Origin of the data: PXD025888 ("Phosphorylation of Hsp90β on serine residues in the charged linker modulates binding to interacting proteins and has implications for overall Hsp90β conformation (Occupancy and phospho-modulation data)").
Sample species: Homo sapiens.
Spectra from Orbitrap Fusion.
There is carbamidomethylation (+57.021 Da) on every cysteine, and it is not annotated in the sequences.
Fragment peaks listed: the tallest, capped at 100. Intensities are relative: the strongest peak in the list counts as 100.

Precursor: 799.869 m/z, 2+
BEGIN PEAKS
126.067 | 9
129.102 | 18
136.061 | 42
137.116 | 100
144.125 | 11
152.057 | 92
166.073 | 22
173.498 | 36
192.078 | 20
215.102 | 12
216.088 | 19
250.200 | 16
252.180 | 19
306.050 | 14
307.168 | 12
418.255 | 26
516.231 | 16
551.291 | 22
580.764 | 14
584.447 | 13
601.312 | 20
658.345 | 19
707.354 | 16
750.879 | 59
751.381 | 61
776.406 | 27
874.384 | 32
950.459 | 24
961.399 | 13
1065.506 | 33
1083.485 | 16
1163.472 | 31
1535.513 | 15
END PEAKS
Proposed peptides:
- GEIK(+8.01)DSSPSSSPS(+79.97)PK(+8.01) | 95%
Formula: C50[13C]12H104N13[15N]4O29P
Theoretical neutral mass: 1597.7207 Da
Explained intensity: 46%
Cleavages seen: 5 of 14
Protein: Rab11 family-interacting protein 1 (RAB11FIP1, Q6WKZ4)
Taxon: Homo sapiens
What each peak is:
mz,ion
137.116,y1-H2O
252.180,y2
418.255,b4-H2O
516.231,y4
551.291,b5
750.879,parent-H3PO4²⁺
751.381,parent-H3PO4²⁺ M+1
776.406,y8-H3PO4
874.384,y8
950.459,y10-H3PO4
1163.472,y11